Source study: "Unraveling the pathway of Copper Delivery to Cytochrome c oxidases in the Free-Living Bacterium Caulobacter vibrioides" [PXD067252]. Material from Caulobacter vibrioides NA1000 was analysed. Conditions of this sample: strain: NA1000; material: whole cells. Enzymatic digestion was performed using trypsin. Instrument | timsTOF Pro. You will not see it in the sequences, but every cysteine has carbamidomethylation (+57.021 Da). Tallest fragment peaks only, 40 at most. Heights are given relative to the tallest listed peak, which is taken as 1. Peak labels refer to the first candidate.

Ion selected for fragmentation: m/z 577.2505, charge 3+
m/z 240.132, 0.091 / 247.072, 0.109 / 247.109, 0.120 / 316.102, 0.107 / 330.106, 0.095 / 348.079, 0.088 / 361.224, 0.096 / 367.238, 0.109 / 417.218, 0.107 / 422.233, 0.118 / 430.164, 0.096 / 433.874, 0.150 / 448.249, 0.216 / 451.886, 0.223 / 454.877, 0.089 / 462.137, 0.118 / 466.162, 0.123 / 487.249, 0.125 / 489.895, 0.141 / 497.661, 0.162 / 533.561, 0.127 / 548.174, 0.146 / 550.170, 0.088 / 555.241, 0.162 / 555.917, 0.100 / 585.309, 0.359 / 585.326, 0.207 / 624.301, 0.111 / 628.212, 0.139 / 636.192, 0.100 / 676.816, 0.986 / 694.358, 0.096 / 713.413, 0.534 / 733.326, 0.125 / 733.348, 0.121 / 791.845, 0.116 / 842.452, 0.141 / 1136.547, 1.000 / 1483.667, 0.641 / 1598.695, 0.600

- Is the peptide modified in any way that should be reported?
  None to report.

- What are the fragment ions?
  y3 +VSR at 361.224 | y4 +S at 448.249 | y5 +H at 585.309 | y6 +K at 713.413 | y7 +E at 842.452 | y8^2+ +M at 487.249 | y9 +Y at 1136.547 | y11^2+ +SE at 676.816 | y12 +M at 1483.667 | y13 +D at 1598.695 | b2 +MD at 247.072 | y10-18^2+ at 624.301 | y12-18^2+ at 733.326

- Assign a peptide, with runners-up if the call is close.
  MDMSEYMEKHSVSR
Conf.: 99%